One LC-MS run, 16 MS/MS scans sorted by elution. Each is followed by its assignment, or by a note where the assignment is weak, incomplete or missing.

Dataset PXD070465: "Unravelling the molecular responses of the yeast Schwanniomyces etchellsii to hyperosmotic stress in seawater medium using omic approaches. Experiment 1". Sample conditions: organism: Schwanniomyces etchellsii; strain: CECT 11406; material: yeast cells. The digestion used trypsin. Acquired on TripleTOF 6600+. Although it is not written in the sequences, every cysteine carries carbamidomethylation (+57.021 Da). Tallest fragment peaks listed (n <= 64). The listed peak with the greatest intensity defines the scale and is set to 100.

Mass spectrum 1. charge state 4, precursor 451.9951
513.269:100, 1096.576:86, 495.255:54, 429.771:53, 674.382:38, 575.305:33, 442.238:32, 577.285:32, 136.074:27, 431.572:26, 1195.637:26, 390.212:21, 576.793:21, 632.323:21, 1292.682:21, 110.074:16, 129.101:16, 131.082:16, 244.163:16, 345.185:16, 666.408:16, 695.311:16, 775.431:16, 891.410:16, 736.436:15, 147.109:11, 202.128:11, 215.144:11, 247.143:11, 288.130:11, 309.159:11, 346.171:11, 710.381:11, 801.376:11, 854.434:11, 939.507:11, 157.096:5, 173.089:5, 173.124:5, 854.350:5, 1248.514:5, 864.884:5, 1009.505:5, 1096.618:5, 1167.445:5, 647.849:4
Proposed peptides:
1) KSEPAPVSADSAPRPAPK (confidence 0.90)
Modified residues: none | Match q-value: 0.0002
Matched peaks: 129.101 = y1-H2O, 244.163 = y2, 431.572 = y13+++, 442.238 = b4, 495.255 = b5-H2O, 513.269 = b5, 736.436 = y7, 1096.576 = y11, 1195.637 = y12, 1292.682 = y13

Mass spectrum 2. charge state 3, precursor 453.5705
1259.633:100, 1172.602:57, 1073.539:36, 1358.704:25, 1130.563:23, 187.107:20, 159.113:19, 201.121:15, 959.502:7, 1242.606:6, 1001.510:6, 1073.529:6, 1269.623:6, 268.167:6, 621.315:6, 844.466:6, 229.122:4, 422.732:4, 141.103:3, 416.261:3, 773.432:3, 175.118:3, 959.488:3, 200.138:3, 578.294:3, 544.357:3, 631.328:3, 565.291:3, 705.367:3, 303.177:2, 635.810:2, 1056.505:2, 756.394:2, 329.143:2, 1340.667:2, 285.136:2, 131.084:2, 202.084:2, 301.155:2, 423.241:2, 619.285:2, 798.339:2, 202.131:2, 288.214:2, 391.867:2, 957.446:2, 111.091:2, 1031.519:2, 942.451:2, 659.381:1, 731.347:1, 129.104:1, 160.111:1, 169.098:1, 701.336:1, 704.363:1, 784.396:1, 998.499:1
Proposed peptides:
1) VSVNDANDKIQR (confidence 0.99)
Modified residues: none | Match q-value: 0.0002
Matched peaks: 159.113 = a2, 169.098 = b2-H2O, 175.118 = y1, 187.107 = b2, 268.167 = b3-H2O, 303.177 = y2, 329.143 = internal-VND, 416.261 = y3, 422.732 = y7++, 544.357 = y4, 578.294 = y10-NH3++, 621.315 = y11-H2O++, 659.381 = y5, 756.394 = y6-NH3, 773.432 = y6, 844.466 = y7, 942.451 = y8-NH3, 959.488 = y8, 1056.505 = y9-NH3, 1073.529 = y9, 1172.602 = y10, 1242.606 = y11-NH3, 1259.633 = y11, 1358.704 = p

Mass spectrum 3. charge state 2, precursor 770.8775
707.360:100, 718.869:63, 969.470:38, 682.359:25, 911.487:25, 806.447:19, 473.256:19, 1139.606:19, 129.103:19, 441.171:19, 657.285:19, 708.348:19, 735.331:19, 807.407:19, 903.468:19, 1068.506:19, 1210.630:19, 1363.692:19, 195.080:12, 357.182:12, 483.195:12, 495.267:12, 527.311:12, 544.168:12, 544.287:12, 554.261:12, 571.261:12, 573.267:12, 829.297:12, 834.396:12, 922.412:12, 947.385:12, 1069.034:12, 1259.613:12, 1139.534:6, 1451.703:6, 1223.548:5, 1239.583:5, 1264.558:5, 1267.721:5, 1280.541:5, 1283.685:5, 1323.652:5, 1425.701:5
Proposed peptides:
1) GASDAGLYVPHSPNR (confidence 0.90)
Modified residues: none | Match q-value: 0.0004
Matched peaks: 441.171 = b6-H2O, 554.261 = b7-H2O, 707.360 = y6, 735.331 = b8, 834.396 = b9, 1068.506 = b11, 1139.606 = y10, 1210.630 = y11

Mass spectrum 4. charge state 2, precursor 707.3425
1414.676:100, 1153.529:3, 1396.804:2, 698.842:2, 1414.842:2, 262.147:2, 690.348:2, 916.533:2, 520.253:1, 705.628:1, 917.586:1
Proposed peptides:
1) FTRDEFNLESR (confidence 0.60)
Matched peaks: 262.147 = y2, 520.253 = b4, 698.842 = p-NH3++

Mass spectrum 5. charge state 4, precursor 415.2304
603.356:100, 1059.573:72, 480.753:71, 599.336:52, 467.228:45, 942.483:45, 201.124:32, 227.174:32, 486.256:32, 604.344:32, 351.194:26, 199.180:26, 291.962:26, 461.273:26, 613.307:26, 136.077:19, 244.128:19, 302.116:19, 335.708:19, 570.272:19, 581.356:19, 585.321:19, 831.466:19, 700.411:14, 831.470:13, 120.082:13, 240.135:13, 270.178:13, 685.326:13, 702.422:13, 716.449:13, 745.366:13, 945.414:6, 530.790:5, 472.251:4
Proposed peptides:
1) IKDELVEELQKEGK (confidence 0.90)
Modified residues: none | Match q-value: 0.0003
Matched peaks: 461.273 = y4, 480.753 = y8++, 486.256 = b4, 599.336 = b5, 702.422 = y6, 831.466 = y7, 942.483 = y8-H2O, 1059.573 = y9

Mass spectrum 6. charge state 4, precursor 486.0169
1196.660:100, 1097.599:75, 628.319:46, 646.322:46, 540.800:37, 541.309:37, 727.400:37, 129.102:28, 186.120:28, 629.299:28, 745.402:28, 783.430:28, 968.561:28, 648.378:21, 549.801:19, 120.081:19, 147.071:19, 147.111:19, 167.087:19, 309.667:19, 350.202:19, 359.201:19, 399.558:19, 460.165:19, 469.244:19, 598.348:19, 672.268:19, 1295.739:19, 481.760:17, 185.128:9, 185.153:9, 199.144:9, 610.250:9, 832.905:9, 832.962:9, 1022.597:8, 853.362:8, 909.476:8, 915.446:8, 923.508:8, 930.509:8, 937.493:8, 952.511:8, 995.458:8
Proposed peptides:
1) MKDLGTVVEGKIESGHIK (confidence 0.90)
Modified residues: none | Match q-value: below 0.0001
Matched peaks: 129.102 = y1-H2O, 147.111 = y1, 199.144 = internal-VV, 399.558 = y11+++, 481.760 = p-NH3++++, 541.309 = y5, 628.319 = b6-H2O, 629.299 = b6-NH3, 646.322 = b6, 648.378 = y12++, 727.400 = y14++, 745.402 = b7, 783.430 = y7, 832.905 = b16-NH3++, 832.962 = y16-NH3++, 968.561 = y9, 1097.599 = y10, 1196.660 = y11, 1295.739 = y12

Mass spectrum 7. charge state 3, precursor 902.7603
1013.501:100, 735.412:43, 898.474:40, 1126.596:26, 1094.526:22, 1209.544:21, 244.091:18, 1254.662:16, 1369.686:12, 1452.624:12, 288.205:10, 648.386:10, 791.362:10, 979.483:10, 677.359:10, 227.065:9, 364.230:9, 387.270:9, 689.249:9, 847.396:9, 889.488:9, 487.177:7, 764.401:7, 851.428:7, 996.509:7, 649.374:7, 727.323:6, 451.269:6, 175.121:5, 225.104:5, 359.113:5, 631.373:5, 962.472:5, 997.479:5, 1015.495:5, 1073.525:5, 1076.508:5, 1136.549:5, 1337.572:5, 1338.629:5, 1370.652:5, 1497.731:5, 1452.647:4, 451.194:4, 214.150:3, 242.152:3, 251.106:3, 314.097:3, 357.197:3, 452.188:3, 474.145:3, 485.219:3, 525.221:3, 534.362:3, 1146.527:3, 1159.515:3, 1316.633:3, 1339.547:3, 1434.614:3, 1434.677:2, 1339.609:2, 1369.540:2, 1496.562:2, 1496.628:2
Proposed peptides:
1) LLHSPESSQDDQDQIDYSNFVIR (confidence 0.99)
Modified residues: none | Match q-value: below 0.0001
Matched peaks: 175.121 = y1, 242.152 = internal-QI, 244.091 = internal-QD, 251.106 = internal-YS, 288.205 = y2, 364.230 = b3, 387.270 = y3, 451.194 = internal-HSPE, 451.269 = b4, 487.177 = internal-QDDQ, 648.386 = y5, 649.374 = a6, 677.359 = b6, 735.412 = y6, 764.401 = b7, 847.396 = b15++, 851.428 = b8, 898.474 = y7, 962.472 = b9-NH3, 979.483 = b9, 1013.501 = y8, 1076.508 = b10-H2O, 1094.526 = b10, 1126.596 = y9, 1209.544 = b11, 1254.662 = y10, 1337.572 = b12, 1369.686 = y11, 1434.614 = b13-H2O, 1452.624 = b13, 1497.731 = y12

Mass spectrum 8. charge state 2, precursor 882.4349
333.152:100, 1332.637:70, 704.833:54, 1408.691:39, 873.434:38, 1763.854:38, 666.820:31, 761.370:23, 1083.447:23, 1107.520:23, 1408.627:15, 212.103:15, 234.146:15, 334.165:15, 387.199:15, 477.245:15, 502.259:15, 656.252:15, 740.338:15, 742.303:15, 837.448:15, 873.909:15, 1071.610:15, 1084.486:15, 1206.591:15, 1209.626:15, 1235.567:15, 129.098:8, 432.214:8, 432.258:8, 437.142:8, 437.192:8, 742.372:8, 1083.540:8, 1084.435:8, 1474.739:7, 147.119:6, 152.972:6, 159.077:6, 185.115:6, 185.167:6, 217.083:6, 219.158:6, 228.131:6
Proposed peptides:
1) QGFVPLGVDGSETGWSK (confidence 0.90)
Modified residues: none | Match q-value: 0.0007
Matched peaks: 234.146 = y2, 333.152 = b3, 432.214 = b4, 477.245 = y4, 666.820 = y13++, 873.434 = p-H2O++, 873.909 = p-NH3++, 1235.567 = y12, 1332.637 = y13, 1763.854 = p

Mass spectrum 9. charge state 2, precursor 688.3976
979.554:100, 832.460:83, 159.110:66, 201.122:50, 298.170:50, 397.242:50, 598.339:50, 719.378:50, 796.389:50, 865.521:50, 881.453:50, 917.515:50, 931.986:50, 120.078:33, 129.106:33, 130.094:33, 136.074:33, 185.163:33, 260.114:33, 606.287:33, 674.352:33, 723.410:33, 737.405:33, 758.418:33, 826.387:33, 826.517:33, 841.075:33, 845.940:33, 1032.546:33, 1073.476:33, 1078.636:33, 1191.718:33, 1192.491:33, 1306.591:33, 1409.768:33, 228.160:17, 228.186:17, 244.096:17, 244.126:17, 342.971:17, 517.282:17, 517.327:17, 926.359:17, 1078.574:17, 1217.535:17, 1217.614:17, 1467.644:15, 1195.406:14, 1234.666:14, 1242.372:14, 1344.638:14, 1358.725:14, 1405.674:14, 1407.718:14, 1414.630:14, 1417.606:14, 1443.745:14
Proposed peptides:
1) SPIVNSTLYLLR (confidence 0.90)
Modified residues: none | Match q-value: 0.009
Matched peaks: 136.074 = immonium Y, 397.242 = b4, 865.521 = y7, 979.554 = y8, 1078.636 = y9, 1191.718 = y10

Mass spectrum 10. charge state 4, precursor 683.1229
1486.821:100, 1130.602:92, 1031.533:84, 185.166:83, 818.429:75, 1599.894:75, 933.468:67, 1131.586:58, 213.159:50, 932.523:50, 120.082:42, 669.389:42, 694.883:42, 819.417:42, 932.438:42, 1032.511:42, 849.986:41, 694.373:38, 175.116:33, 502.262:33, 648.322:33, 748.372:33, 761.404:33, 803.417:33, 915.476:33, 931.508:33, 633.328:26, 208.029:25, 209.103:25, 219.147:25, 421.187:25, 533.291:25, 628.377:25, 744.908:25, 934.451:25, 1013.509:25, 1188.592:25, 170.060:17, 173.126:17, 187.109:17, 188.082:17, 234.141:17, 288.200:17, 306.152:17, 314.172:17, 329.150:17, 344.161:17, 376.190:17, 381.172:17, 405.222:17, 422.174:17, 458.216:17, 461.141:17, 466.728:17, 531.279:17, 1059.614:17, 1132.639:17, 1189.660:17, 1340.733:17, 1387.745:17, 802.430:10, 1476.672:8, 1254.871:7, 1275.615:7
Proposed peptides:
1) VLDPHADPSVVIVDVNKLGIDEVASK (confidence 0.99)
Modified residues: none | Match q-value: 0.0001
Matched peaks: 185.166 = a2, 187.109 = internal-SV, 209.103 = internal-HA, 213.159 = b2, 234.141 = y2, 314.172 = internal-VDV, 466.728 = b9++, 533.291 = y5, 633.328 = b6, 648.322 = y6, 694.373 = y13++, 748.372 = b7, 761.404 = y7, 818.429 = y8, 849.986 = y16++, 931.508 = y9, 932.438 = b9, 1013.509 = b10-H2O, 1031.533 = b10, 1059.614 = y10, 1130.602 = b11, 1387.745 = y13, 1486.821 = y14, 1599.894 = y15

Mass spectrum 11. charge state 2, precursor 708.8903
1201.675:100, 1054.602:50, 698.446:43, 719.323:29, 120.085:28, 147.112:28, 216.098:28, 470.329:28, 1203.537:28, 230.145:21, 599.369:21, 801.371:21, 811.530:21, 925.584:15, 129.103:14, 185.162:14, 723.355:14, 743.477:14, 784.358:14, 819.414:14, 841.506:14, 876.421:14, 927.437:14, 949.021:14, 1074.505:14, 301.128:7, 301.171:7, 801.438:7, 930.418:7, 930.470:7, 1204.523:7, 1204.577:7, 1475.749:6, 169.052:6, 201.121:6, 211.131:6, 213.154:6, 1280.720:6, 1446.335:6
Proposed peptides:
1) SQFENLVEPLIK (confidence 0.99)
Modified residues: none | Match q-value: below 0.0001
Matched peaks: 129.103 = y1-H2O, 147.112 = y1, 216.098 = b2, 470.329 = y4, 599.369 = y5, 698.446 = y6, 719.323 = b6, 801.371 = b7-NH3, 811.530 = y7, 925.584 = y8, 930.418 = b8-NH3, 1054.602 = y9, 1201.675 = y10

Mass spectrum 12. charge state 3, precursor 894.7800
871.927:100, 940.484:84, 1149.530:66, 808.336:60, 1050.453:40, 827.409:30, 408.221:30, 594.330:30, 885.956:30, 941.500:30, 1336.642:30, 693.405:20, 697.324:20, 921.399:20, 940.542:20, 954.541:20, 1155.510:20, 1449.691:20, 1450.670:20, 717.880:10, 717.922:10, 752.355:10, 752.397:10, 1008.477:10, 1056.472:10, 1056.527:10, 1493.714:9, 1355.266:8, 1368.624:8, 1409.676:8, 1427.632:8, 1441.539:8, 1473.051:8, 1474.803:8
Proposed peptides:
1) NSFHDILIPPVNSVVEIENESSDK (confidence 0.90)
Modified residues: none | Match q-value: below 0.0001
Matched peaks: 594.330 = internal-PPVNSV, 717.880 = b13++, 808.336 = y7, 827.409 = b7, 871.927 = y16++, 921.399 = y8, 940.484 = b8, 1050.453 = y9, 1149.530 = y10, 1449.691 = y13

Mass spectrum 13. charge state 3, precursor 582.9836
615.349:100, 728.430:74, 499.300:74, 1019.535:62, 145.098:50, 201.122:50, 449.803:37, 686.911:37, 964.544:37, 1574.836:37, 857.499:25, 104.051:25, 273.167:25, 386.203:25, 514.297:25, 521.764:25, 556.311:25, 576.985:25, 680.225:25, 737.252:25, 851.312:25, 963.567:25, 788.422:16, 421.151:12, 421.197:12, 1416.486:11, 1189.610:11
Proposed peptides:
1) ATSDFRDLLLTEIPR (confidence 0.90)
Modified residues: none | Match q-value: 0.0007
Matched peaks: 145.098 = a2, 514.297 = y4, 576.985 = p-H2O+++, 615.349 = y5, 686.911 = y11++, 728.430 = y6, 1019.535 = b9, 1574.836 = y13

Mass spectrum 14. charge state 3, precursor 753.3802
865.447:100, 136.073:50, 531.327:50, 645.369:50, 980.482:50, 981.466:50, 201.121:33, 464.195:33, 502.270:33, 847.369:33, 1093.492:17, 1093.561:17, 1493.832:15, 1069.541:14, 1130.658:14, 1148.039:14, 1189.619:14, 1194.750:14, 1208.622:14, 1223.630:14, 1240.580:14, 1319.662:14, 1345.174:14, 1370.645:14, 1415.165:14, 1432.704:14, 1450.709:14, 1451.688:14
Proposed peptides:
1) SLLSGLMWYNIDGYGGVGSIR (confidence 0.90)
Modified residues: none | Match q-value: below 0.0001
Matched peaks: 136.073 = immonium Y, 201.121 = b2, 464.195 = internal-WYN, 531.327 = y5, 645.369 = y7, 865.447 = y9, 980.482 = y10, 1093.561 = y11, 1189.619 = y12-H2O, 1370.645 = y13, 1432.704 = b13-H2O, 1450.709 = b13

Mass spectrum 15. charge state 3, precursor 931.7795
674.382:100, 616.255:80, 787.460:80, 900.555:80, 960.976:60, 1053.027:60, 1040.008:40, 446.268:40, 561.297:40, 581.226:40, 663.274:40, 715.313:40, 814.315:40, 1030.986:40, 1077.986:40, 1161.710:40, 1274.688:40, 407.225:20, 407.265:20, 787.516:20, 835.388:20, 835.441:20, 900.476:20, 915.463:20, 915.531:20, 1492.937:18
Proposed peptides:
1) DVSANEVPDSEFNDLCTLLLDGITR (confidence 0.90)
Modified residues: only the fixed ones | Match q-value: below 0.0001
Matched peaks: 446.268 = y4, 561.297 = y5, 616.255 = b6, 674.382 = y6, 715.313 = b7, 787.460 = y7, 900.555 = y8, 1030.986 = y18-H2O++, 1040.008 = y18++, 1274.688 = y11

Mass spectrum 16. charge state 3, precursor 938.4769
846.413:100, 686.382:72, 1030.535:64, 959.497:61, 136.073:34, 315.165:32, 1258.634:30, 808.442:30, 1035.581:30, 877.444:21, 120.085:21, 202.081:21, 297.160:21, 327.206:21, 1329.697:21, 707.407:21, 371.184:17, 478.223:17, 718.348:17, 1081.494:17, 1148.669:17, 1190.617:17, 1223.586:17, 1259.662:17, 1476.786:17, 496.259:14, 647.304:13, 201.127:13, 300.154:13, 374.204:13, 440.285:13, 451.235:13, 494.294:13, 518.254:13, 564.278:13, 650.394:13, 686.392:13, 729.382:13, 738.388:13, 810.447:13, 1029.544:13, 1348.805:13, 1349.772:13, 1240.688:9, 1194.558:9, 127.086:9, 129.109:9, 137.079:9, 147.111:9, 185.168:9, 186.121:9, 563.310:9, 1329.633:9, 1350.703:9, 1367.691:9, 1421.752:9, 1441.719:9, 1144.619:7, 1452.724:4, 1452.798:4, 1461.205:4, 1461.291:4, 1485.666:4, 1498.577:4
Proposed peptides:
1) NSIYIGSAALAEFFADIALCPLEATR (confidence 0.90)
Modified residues: only the fixed ones | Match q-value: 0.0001
Matched peaks: 136.073 = immonium Y, 202.081 = b2, 297.160 = b3-H2O, 300.154 = internal-ADI, 315.165 = b3, 478.223 = b4, 563.310 = y10-H2O++, 686.382 = y6, 718.348 = b7-NH3, 846.413 = y7, 877.444 = b9, 959.497 = y8, 1030.535 = y9, 1190.617 = b12, 1258.634 = y11, 1329.697 = y12